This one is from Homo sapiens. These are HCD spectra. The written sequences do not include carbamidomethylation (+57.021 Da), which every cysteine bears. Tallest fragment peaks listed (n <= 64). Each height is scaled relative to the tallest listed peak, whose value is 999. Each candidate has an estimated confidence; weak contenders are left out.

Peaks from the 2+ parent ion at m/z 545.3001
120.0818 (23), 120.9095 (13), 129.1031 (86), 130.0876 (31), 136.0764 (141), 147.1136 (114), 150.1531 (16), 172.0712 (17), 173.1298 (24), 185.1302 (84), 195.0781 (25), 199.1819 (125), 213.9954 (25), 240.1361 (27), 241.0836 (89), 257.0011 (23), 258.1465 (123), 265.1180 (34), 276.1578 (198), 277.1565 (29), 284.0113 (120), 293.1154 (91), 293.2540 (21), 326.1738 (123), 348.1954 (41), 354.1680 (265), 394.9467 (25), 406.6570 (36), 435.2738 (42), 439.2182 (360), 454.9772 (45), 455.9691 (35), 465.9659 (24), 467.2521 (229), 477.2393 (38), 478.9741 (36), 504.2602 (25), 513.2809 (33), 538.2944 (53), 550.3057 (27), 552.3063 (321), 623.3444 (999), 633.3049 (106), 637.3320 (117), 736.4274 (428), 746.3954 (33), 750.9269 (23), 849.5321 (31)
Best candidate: [-17.0265]-QEIIALYEK
Estimated confidence: 0.99
Chemical formula: C51H80N10O16 | Calculated mass: 1088.5754 Da | Share of listed intensity explained: 78% | Species: Homo sapiens | Order not shown by the fragments: Q1-E2
Labelled peaks:
147.1136 → y1
276.1578 → y2
439.2182 → y3
552.3063 → y4
623.3444 → y5
736.4274 → y6
241.0836 → b2
354.1680 → b3
467.2521 → b4
538.2944 → b5
129.1031 → y1-H2O
130.0876 → y1-NH3
258.1465 → y2-H2O
326.1738 → a3
185.1302 → int IA
265.1180 → int YE-CO
277.1565 → int LY
293.1154 → int YE
348.1954 → int ALY
477.2393 → int ALYE
136.0764 → imm Y